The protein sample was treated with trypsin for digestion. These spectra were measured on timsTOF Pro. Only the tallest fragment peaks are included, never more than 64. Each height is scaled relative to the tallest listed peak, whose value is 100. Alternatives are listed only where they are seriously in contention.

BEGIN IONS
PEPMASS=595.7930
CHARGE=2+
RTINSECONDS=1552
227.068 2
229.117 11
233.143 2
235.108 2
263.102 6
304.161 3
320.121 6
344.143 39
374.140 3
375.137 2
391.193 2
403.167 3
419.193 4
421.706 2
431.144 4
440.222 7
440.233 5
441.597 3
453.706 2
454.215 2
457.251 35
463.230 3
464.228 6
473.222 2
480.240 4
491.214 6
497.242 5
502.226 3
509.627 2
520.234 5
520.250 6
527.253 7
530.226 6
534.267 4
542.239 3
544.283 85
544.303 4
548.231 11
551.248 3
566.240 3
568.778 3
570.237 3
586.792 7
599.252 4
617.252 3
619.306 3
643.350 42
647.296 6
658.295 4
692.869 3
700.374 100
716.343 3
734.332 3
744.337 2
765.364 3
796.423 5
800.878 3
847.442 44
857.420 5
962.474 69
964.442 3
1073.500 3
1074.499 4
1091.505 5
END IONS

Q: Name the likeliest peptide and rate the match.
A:
#1 VEDFGVSPQGR (confidence 99%)

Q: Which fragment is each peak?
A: 457.25 -> y4, 544.28 -> y5, 643.35 -> y6, 700.37 -> y7, 847.44 -> y8, 962.47 -> y9, 1091.51 -> y10, 229.12 -> b2, 344.14 -> b3, 491.21 -> b4, 548.23 -> b5, 647.30 -> b6, 734.33 -> b7, 440.22 -> y4-NH3, 527.25 -> y5-NH3, 473.22 -> y9-NH3(2+), 1073.50 -> y10-H2O, 1074.50 -> y10-NH3, 530.23 -> b5-H2O, 619.31 -> a6, 586.79 -> p-H2O(2+), 235.11 -> DF-CO internal, 263.10 -> DF internal, 320.12 -> DFG internal, 391.19 -> FGVS internal, 419.19 -> DFGV internal

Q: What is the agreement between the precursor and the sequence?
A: Since the calculated m/z is 595.7937, the error works out to -1.1 ppm.

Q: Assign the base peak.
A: It is y7 at m/z 700.374: the last 7 residues (GVSPQGR), charge 1+.

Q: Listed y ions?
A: y4, y5, y6, y7, y8, y9 and y10.

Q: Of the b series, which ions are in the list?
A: b2, b3, b4, b5, b6 and b7.